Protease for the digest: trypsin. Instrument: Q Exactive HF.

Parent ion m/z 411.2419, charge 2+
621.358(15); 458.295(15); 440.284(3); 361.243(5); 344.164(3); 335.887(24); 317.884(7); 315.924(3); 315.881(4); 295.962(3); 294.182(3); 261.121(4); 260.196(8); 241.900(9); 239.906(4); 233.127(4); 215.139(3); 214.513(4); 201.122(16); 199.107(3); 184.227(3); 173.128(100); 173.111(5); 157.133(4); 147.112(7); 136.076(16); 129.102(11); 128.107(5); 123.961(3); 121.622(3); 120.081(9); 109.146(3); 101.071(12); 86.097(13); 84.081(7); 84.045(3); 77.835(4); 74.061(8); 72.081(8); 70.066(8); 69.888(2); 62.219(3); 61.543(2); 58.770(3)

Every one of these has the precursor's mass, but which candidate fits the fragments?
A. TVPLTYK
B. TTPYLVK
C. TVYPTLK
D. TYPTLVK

C, sequence TVYPTLK. Matched b and y ions: 3 for A, 1 for B, 6 for C and 1 for D.

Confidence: 98%
Interpreted peaks:
- 147.112: y1
- 260.196: y2
- 361.243: y3
- 458.295: y4
- 621.358: y5
- 201.122: b2
- 129.102: y1-H2O
- 440.284: y4-H2O
- 74.061: a1
- 173.128: a2
- 199.107: int. PT
- 215.139: int. TL
- 233.127: int. YP-CO
- 261.121: int. YP
- 70.066: P immonium
- 72.081: V immonium
- 84.081: K-NH3 immonium
- 86.097: L/I immonium
- 136.076: Y immonium